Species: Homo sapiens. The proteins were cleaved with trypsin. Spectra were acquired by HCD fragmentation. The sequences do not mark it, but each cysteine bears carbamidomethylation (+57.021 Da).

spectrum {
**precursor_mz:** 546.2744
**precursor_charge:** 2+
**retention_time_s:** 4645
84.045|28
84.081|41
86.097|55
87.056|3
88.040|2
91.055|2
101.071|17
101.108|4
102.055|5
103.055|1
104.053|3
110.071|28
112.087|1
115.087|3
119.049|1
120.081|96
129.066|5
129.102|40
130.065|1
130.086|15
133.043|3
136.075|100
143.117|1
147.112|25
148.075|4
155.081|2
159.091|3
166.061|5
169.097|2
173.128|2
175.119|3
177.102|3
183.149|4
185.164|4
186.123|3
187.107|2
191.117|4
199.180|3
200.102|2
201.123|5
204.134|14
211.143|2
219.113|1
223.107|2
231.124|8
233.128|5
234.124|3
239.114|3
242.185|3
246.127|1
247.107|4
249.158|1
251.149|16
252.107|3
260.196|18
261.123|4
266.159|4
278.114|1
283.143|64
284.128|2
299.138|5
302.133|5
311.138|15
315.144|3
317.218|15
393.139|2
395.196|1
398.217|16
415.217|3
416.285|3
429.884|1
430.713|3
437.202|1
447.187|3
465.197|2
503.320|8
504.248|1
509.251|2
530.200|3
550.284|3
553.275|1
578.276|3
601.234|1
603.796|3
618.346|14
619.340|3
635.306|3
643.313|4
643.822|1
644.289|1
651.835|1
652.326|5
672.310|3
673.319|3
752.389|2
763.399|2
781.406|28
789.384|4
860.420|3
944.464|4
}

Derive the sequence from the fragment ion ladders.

Precursor m/z = 546.2744, charge = 2+, neutral mass = 1090.534 Da.

y ions: C-terminus first, starting mass water plus a proton (19.018):
y1 147.112: +128.094 = K
y2 204.134: +57.022 = G
y3 317.218: +113.084 = L/I
y4 416.285: +99.067 = V
y5 503.320: +87.035 = S
y6 618.346: +115.026 = tentatively D
y7 781.406: +163.060 = Y
y8 944.464: +163.058 = Y
Between the last y ion and the whole peptide (MH+): 147.08 = F

That gives FYY[115.026]SVLGK; these steps do not settle the rest. L is written for L/I.

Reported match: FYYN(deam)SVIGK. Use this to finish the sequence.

115.026 Da is N(deam), whose residues add up to 115.027.
Its calculated mass is 1090.534 Da, and the precursor gives 1090.534.

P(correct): 99%
Marked peaks: y1+ (147.11), y2+ (204.13), y3+ (317.22), y4+ (416.29), y5+ (503.32), y6+ (618.35), y7+ (781.41), y8+ (944.46), b2+ (311.14), y1-H2O+ (129.10), y1-NH3+ (130.09), y2-H2O+ (186.12), y2-NH3+ (187.11), y7-H2O+ (763.40), a2+ (283.14), int(N(deam)SV) (302.13), int(N(deam)SVI) (415.22), int(YN(deam)SV) (465.20), imm. K-NH3 (84.08), imm. L/I (86.10), imm. K (101.11), imm. F (120.08), imm. Y (136.08)